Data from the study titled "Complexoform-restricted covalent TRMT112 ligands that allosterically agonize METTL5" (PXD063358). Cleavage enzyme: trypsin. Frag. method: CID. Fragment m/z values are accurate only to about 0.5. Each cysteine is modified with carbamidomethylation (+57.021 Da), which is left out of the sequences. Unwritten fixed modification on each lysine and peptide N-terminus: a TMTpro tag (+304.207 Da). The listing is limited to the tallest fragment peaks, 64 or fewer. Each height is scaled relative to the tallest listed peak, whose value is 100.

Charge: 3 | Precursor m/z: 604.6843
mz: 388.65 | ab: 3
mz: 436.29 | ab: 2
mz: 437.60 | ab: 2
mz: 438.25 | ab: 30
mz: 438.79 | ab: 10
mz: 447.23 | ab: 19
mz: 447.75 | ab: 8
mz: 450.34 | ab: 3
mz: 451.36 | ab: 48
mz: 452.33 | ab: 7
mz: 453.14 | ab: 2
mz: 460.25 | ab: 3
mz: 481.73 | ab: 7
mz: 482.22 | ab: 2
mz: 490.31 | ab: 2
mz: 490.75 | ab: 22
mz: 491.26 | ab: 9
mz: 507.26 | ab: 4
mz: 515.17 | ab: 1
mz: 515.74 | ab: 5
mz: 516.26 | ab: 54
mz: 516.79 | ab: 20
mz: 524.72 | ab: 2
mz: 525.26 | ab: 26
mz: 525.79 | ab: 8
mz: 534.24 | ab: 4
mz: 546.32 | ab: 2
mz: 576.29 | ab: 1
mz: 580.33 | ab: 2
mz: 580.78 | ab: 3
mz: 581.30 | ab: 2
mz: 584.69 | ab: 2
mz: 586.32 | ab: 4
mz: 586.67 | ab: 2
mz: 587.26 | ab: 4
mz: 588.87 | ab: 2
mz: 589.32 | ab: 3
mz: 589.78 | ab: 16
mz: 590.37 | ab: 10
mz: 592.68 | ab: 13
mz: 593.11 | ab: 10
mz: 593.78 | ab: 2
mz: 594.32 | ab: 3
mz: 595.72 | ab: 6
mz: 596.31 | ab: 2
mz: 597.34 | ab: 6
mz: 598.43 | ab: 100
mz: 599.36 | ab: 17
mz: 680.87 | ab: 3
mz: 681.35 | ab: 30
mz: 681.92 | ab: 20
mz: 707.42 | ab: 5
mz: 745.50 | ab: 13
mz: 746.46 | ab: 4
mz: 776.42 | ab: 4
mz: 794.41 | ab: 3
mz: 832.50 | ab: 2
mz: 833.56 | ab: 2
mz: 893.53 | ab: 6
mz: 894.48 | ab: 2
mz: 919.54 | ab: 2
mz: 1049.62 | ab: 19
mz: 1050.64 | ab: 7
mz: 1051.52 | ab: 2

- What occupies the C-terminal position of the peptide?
  Lysine, written K.

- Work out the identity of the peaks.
  451.36 = y1 +K, 598.43 = y2 +F, 745.50 = y3 +F, 832.50 = y4 +S, 919.54 = y5 +S, 460.25 = y5 2+, 707.42 = b4, 794.41 = b5 +S, 893.53 = b6 +V, 447.23 = b6 2+, 490.75 = b7 2+ +S, 681.35 = b10 2+ +SFF, 438.25 = b6-H2O 2+, 1049.62 = b8-H2O, 525.26 = b8-H2O 2+, 452.33 = y1 iso1, 599.36 = y2 iso1, 746.46 = y3 iso1, 894.48 = b6 iso1, 1050.64 = b8-H2O iso1

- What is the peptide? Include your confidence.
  {"TSTLSVSSFFK": "almost certain, 99%"}

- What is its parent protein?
  Dedicator of cytokinesis protein 8 (DOCK8, Q8NF50), residues 463 to 473.

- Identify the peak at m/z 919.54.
  The identity of the m/z 919.54 peak is y5: the last 5 residues (SSFFK), charge 1+.

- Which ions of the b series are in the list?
  b4, b5, b6, b7 and b10.